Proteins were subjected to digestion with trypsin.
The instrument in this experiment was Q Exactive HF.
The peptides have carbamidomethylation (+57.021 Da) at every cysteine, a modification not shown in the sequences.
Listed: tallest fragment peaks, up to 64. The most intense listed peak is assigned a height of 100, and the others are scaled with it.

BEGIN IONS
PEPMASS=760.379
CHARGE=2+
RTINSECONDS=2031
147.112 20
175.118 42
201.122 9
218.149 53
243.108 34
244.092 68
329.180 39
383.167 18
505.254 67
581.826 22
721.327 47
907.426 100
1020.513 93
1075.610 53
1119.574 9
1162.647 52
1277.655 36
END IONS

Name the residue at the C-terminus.
The residue is arginine (R).

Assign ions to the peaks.
ion	m/z
y1	175.12
int(TV)	201.12
b2	243.11
b4-H2O	383.17
y4	505.25
y6	721.33
y8	907.43
y9	1020.51
y10	1119.57
y12	1277.66

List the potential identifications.
NQGTVISVTDGICR, 99%

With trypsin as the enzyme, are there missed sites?
No missed sites.

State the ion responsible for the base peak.
The ion y8 gives the peak at m/z 907.426; it corresponds to the last 8 residues (SVTDGICR), charge 1+.

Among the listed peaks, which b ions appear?
b2.

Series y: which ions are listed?
y1, y4, y6, y8, y9, y10 and y12.